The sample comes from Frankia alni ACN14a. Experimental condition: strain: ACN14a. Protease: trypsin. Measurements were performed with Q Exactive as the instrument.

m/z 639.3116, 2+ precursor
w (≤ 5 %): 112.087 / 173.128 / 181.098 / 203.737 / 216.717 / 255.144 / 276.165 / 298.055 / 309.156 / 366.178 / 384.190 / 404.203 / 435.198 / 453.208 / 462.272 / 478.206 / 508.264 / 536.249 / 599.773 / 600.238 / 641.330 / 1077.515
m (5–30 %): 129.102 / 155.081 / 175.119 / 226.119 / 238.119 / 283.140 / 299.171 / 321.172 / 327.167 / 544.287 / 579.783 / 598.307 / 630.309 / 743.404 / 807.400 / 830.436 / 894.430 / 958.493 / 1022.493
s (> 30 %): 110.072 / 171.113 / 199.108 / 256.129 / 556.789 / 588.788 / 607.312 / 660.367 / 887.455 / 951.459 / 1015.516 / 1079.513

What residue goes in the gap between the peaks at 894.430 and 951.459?
Gap of 57.029 observed, consistent with residue mass 57.021 for glycine (G).

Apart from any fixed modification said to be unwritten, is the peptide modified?
Yes, it has oxidation on M7.

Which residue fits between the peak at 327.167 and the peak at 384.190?
The spacing of 57.023 matches glycine (G), whose residue mass is 57.021.

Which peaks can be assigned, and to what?
112.087 = R-NH3 immonium; 155.081 = int PG; 171.113 = a2+; 175.119 = y1+; 181.098 = b2-H2O+; 199.108 = b2+; 226.119 = int PGA; 238.119 = b3-H2O+; 256.129 = b3+; 276.165 = y2+; 283.140 = int PGAG; 299.171 = a4+; 309.156 = b4-H2O+; 327.167 = b4+; 366.178 = b5-H2O+; 384.190 = b5+; 404.203 = y7++; 453.208 = b6-H2O+; 462.272 = y4+; 556.789 = y12-CH4SO++; 579.783 = y12-H2O++; 588.788 = y12++; 600.238 = b7-H2O+; 607.312 = p-CH4SO++; 630.309 = p-H2O++; 660.367 = y6+; 743.404 = y7-CH4SO+; 807.400 = y7+; 830.436 = y8-CH4SO+; 887.455 = y9-CH4SO+; 894.430 = y8+; 951.459 = y9+; 958.493 = y10-CH4SO+; 1015.516 = y11-CH4SO+; 1022.493 = y10+; 1079.513 = y11+

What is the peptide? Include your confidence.
TPGAGSM[+15.9949]PTSVTR
Estimated probability: 0.99

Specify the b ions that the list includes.
b2, b3, b4 and b5.

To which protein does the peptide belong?
Short-chain dehydrogenase/reductase SDR (FRAAL1958, Q0RPC5), residues 145 to 157.